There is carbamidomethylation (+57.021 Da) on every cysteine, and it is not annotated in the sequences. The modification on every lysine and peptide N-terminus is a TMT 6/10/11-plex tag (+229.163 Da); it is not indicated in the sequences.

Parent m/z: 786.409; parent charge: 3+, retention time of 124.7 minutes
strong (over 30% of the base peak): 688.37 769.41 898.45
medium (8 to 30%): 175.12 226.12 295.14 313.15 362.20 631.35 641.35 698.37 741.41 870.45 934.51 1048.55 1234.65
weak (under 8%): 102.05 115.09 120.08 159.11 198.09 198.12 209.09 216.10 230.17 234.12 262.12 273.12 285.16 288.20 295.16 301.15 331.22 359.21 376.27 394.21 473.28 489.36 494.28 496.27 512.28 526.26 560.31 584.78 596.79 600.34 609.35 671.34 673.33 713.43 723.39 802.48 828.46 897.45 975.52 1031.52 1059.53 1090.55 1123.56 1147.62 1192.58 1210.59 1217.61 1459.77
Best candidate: TYFGAEPQSVNFVGASGQIR
Confidence: 99%
Formula: C103[13C]4H162N27[15N]O32
Monoisotopic mass: 2356.2014 Da
Share of listed intensity explained: 83%
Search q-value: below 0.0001
Order not fixed by the main ion series: P7-Q8, F12-V13, G17-Q18
Marked peaks: 175.12: y(1); 288.20: y(2); 473.28: y(4); 560.31: y(5); 631.35: y(6); 688.37: y(7); 934.51: y(9); 1048.55: y(10); 1147.62: y(11); 1234.65: y(12); 1459.77: y(14); 331.22: b(1); 494.28: b(2); 641.35: b(3); 698.37: b(4); 769.41: b(5); 898.45: b(6); 1123.56: b(8); 1210.59: b(9); 671.34: y(7)-NH3; 1031.52: y(10)-NH3; 1192.58: b(9)-H2O; 741.41: a(5); 870.45: a(6); 198.09: QS-H2O internal; 198.12: PQ-CO internal; 216.10: QS internal; 226.12: PQ internal; 234.12: NF-CO internal; 262.12: NF internal; 273.12: SGQ internal; 295.14: PQS-H2O internal; 301.15: SVN internal; 313.15: PQS internal; 526.26: PQSVN internal; 673.33: PQSVNF internal; 102.05: immonium E; 120.08: immonium F; 230.17: intact tag
Another precursor seems to contribute: EHINLGCDVDFDIAGPSIR, 3+, precursor 786.40. Ions: 496.27: b(2); 600.34: y(6); 609.35: b(3); 713.43: y(7); 723.39: b(4); 828.46: y(8); 975.52: y(9); 1090.55: y(10)

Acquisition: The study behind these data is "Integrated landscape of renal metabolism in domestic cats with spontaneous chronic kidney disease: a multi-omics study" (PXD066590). The analysed material came from Felis catus. The digesting enzyme was trypsin. The mass spectrometer used for acquisition was Orbitrap Fusion Lumos.